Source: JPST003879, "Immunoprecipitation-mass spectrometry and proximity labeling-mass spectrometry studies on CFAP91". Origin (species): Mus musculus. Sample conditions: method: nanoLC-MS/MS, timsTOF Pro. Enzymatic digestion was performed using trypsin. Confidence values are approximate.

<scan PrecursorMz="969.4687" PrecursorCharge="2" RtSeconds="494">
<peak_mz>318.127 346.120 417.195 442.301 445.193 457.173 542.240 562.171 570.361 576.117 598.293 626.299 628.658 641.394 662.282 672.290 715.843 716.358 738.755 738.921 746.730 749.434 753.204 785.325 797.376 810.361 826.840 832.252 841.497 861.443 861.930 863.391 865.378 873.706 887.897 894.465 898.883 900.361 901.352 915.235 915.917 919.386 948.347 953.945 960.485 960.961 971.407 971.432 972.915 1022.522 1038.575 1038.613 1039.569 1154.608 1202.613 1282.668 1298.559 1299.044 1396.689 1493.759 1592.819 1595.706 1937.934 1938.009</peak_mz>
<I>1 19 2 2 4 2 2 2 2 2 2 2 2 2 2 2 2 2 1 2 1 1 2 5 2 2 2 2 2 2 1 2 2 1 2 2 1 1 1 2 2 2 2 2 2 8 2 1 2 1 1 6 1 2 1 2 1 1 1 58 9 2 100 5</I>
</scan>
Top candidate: SEEVPNEDPTAQAQVPVK
Confidence in the match: 99%
Molecular formula: C82H132N22O32; Calculated monoisotopic mass: 1936.9378 Da; Mass error: -7.7 ppm; Share of listed intensity explained: 75%; Bonds covered: 11 of 17; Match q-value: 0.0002; Protein match: ATP-dependent RNA helicase TDRD9 (Tdrd9, Q14BI7); Position in protein: 44-61; Species: Mus musculus; Residues the ladder does not order: S1-E2, P9-Q12, P16-K18
Peak annotations:
* 1937.934 = prec
* 1493.759 = y14
* 346.120 = b3
* 1592.819 = y15
* 960.961 = prec-NH3(2+)
* 1038.613 = y10
* 785.325 = b7
* 445.193 = b4
* 570.361 = y5
* 641.394 = y6
* 960.485 = prec-H2O(2+)
* 861.443 = y16(2+)
* 1595.706 = b15
* 417.195 = a4
* 442.301 = y4
* 1282.668 = y12
* 542.240 = b5
* 900.361 = b8
* 1396.689 = y13
* 318.127 = a3